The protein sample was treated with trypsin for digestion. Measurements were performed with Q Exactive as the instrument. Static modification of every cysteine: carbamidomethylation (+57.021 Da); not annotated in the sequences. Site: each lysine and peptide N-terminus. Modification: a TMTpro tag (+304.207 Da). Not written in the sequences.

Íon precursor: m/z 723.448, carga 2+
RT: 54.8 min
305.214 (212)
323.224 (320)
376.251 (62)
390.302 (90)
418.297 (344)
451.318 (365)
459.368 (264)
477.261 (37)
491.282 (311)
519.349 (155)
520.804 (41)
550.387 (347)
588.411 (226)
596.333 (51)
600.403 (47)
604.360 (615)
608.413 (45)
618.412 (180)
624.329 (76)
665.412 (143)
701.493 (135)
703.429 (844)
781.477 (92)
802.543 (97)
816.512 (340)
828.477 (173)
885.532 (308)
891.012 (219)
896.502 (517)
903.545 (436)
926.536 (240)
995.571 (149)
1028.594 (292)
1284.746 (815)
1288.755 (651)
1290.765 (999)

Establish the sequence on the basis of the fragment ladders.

Precursor m/z 723.448, charge 2+, neutral mass 1444.881 Da.

Reading from the C-terminal end, the y series starts at water plus a proton (19.018):
y1 451.318: +432.300 = K(+304.21)
y2 550.387: +99.069 = V
y3 665.412: +115.025 = D
y4 828.477: +163.065 = Y
y6 1028.594: +200.117 = a gap that may be L/I + S, or T + V (this step gives no order)
From the last y ion to the intact peptide (MH+): 417.29 = L/I with the terminal +304.21

b series (read from the N-terminus; start 1.007, a proton):
b1 418.297: +417.290 = L/I with the terminal +304.21
b2 519.349: +101.052 = T
b3 618.412: +99.063 = V
b4 781.477: +163.065 = Y
b5 896.502: +115.025 = D
b6 995.571: +99.069 = V
From: last b ion; to: whole peptide (MH+ - H2O); difference: 432.31 = K(+304.21)

The assignment is LTVYDVK, and calculation gives its mass as 1444.879 Da. Telling L from I takes more than these masses.

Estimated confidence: 99%
Fragment annotation: 305.214: intact tag, 390.302: a1, 418.297: b1, 451.318: y1, 519.349: b2, 550.387: y2, 600.403: b3-18, 618.412: b3, 665.412: y3, 781.477: b4, 828.477: y4, 896.502: b5, 995.571: b6, 1028.594: y6